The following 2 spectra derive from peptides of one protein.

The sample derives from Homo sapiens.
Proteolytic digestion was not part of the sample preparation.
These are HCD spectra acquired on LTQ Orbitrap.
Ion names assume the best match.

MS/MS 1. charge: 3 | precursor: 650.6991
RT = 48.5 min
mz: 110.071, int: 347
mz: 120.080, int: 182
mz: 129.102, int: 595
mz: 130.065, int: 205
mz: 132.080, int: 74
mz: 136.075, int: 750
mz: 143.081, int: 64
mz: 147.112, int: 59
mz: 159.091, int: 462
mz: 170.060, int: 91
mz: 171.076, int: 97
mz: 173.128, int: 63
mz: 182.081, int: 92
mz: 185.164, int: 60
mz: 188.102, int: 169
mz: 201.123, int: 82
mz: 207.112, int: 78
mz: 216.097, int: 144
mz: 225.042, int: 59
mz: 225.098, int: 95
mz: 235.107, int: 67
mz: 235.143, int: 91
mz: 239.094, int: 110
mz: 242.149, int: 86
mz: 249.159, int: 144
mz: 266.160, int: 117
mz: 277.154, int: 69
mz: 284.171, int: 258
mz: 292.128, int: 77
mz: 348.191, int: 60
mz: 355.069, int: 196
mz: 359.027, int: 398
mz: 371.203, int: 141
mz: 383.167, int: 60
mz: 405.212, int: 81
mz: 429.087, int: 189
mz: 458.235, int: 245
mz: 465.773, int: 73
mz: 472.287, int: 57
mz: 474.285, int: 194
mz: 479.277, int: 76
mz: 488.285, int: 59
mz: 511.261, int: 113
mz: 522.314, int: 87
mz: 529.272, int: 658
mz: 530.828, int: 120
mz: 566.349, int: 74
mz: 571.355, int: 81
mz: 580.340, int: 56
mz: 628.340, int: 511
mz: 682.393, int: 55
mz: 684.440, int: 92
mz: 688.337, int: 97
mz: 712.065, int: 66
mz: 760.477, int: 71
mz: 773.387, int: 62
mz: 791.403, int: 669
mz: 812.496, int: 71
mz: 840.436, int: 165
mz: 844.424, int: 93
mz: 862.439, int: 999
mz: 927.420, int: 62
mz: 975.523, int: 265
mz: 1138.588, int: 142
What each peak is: 147.112: y1 +K, 284.171: y2 +H, 371.203: y3 +S, 458.235: y4 +S, 529.272: y5 +A, 628.340: y6 +V, 791.403: y7 +Y, 862.439: y8 +A, 975.523: y9 +L, 1138.588: y10 +Y, 216.097: b2 +NT, 472.287: b4 +KK, 571.355: b5 +V, 684.440: b6 +I, 812.496: b7 +Q, 488.285: b8^2 +Y, 580.340: b10^2 +LA, 129.102: y1-H2O, 266.160: y2-H2O, 511.261: y5-H2O, 773.387: y7-H2O, 844.424: y8-H2O, 479.277: b8-H2O^2, 188.102: a2, 207.112: internal AY-CO, 225.098: internal SH, 235.107: internal AY, 242.149: internal IQ, 249.159: internal YL-CO, 277.154: internal YL, 292.128: internal QY, 348.191: internal YLA, 383.167: internal ASSH, 405.212: internal IQY, 110.071: imm H, 136.075: imm Y
Candidate: NTKKVIQYLAYVASSHK
Assignment confidence: 0.99

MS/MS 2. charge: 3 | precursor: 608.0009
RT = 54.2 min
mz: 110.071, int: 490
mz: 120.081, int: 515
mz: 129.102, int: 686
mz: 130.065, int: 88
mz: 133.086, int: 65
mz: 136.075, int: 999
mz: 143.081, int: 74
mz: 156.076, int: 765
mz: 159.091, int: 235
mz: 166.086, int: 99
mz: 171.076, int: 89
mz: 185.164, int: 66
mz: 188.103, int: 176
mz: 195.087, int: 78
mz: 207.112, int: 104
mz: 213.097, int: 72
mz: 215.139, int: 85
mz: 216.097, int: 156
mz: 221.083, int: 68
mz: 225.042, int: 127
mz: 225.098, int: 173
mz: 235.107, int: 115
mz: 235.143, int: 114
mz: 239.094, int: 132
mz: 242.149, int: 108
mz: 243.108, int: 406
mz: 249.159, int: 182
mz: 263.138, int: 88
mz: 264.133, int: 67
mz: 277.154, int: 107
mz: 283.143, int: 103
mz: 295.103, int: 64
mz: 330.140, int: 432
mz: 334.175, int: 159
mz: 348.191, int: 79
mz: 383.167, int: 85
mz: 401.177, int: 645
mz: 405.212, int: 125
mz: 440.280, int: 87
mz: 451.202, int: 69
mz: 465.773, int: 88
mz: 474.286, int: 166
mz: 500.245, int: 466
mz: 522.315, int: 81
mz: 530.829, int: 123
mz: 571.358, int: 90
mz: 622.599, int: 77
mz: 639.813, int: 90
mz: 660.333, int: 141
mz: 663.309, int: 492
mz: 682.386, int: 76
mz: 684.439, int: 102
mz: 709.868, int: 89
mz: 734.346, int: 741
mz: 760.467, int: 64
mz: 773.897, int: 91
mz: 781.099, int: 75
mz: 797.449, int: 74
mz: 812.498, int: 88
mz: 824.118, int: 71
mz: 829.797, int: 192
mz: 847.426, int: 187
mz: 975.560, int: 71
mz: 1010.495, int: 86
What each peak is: 156.076: y1 +H, 243.108: y2 +S, 330.140: y3 +S, 401.177: y4 +A, 500.245: y5 +V, 663.309: y6 +Y, 734.346: y7 +A, 847.426: y8 +L, 1010.495: y9 +Y, 216.097: b2 +NT, 571.358: b5 +KKV, 684.439: b6 +I, 812.498: b7 +Q, 975.560: b8 +Y, 225.098: y2-H2O, 383.167: y4-H2O, 188.103: a2, 207.112: internal AY-CO, 235.107: internal AY, 235.143: internal YV-CO, 242.149: internal IQ, 249.159: internal YL-CO, 263.138: internal YV, 277.154: internal YL, 334.175: internal AYV, 348.191: internal YLA, 405.212: internal IQY, 110.071: imm H, 136.075: imm Y
Candidate: NTKKVIQYLAYVASSH
Assignment confidence: 0.99

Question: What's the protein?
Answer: Myosin-9 (MYH9, P35579).